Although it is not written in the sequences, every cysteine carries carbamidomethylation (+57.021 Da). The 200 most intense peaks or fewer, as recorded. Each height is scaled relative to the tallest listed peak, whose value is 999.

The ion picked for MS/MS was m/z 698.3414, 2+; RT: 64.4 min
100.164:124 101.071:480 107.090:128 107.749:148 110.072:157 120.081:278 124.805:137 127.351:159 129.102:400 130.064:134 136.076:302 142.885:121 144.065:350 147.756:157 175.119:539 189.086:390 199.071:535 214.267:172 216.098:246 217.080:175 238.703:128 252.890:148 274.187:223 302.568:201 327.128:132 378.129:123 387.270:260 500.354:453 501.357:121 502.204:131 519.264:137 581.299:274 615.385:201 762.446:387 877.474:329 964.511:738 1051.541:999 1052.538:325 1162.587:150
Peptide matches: {"DTQSSDFDLIVR": "very high, 99%"}
Modifications: none
Formula: C59H94N16O23
Monoisotopic mass: 1394.6678 Da
Precursor mass error: +0.3 ppm
Intensity explained: 69%
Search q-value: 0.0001
Protein: Velvet domain-containing protein (ASPBRDRAFT_598754, A0A1L9UH14)
Organism: Aspergillus brasiliensis
Fragment ions: [(101.071, "Q immonium"), (120.081, "F immonium"), (175.119, "y1"), (189.086, "a2"), (199.071, "b2-H2O"), (216.098, "int. QS"), (217.080, "b2"), (274.187, "y2"), (327.128, "b3-H2O"), (378.129, "int. DFD"), (387.270, "y3"), (500.354, "y4"), (501.357, "y4 iso1"), (581.299, "y10-H2O^2"), (615.385, "y5"), (762.446, "y6"), (877.474, "y7"), (964.511, "y8"), (1051.541, "y9"), (1052.538, "y9 iso1"), (1162.587, "y10-NH3")]

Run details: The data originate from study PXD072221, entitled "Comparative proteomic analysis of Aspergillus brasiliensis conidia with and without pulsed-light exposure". The sample was sourced from Aspergillus brasiliensis CBS 101740. Proteolytic enzyme: trypsin. These spectra were measured on Q Exactive HF.